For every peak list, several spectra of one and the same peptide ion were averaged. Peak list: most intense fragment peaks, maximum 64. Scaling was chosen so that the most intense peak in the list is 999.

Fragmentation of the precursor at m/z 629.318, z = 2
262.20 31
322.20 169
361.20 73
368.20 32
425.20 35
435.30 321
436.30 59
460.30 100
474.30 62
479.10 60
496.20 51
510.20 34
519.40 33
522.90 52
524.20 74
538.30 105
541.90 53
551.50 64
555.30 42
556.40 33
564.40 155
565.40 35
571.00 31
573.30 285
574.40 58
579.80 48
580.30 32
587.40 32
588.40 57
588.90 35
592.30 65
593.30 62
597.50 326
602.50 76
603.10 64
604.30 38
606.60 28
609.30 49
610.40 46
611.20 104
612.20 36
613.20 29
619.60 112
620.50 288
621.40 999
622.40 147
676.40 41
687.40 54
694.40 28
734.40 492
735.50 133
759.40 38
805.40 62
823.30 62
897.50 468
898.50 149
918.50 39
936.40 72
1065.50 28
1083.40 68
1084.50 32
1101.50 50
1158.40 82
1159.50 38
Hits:
1. VGGM[+15.9949]YLGELFR (99%)
Modifications: oxidation on M4
Chemical formula: C57H88N14O16S
Monoisotopic mass: 1256.6223 Da
Protein match: Hexokinase-2 (hxk2, P50521)
Location: 286-296
Species: Schizosaccharomyces pombe
Ion assignments: y5 at 621.40, y6 at 734.40, y7 at 897.50, y3 at 435.30, prec-H2O²⁺ at 620.50, y2 at 322.20, y4 at 564.40, y7 iso1 at 898.50, y5 iso1 at 622.40, y6 iso1 at 735.50, y10 at 1158.40, b5 at 524.20, b4 at 361.20, b9 at 936.40, b8 at 823.30, b8-H2O at 805.40, y3 iso1 at 436.30, a5 at 496.20, y9 at 1101.50, a6 at 609.30, y10²⁺ at 579.80, b7-H2O at 676.40, b9-H2O at 918.50, y10 iso1 at 1159.50, y4 iso1 at 565.40, b7 at 694.40, b10-H2O at 1065.50

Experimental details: Source organism: Schizosaccharomyces pombe. Ion dissociation was performed by CID. The fragment scans are low resolution (about ±0.5 m/z).